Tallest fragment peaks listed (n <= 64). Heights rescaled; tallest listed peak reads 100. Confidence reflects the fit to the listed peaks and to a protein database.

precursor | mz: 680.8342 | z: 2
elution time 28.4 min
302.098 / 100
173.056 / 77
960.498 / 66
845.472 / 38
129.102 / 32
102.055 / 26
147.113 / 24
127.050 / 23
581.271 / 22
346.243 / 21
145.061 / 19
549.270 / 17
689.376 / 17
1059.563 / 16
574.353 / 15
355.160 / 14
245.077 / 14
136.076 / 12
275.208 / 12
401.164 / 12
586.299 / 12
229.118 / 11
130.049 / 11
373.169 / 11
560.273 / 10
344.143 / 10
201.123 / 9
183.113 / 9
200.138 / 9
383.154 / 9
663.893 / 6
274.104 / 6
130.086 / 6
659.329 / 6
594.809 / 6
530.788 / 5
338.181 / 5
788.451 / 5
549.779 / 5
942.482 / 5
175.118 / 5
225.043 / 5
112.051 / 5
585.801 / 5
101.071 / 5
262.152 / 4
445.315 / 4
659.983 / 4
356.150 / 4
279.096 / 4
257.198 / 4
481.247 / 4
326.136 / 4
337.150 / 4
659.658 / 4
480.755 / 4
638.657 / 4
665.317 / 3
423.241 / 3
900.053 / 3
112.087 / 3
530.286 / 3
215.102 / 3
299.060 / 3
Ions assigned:
mz,ion
147.113,y1
275.208,y2
346.243,y3
445.315,y4
574.353,y5
689.376,y6
788.451,y7
845.472,y8
423.241,y8^2+
960.498,y9
480.755,y9^2+
1059.563,y10
530.286,y10^2+
594.809,y11^2+
173.056,b2
302.098,b3
401.164,b4
129.102,y1-H2O
130.086,y1-NH3
257.198,y2-H2O
942.482,y9-H2O
585.801,y11-H2O^2+
586.299,y11-NH3^2+
383.154,b4-H2O
145.061,a2
274.104,a3
373.169,a4
200.138,internal AK
201.123,internal EV-CO
215.102,internal VD
229.118,internal EV
245.077,internal DE
326.136,internal DEV-H2O
344.143,internal DEV
102.055,immonium E
Match: GDEVDGVDEVAKK [confident]
Mods: none; Formula: C56H93N15O24; Precursor error: +1.5 ppm; Explained intensity: 75%; Taxon: Homo sapiens; Neutral mass: 1359.654 Da; Stretches of unproven order: G1-D2

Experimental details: Derived from Homo sapiens. Experimental condition: strain: SNU175. Protease used: trypsin. Acquired with HCD fragmentation.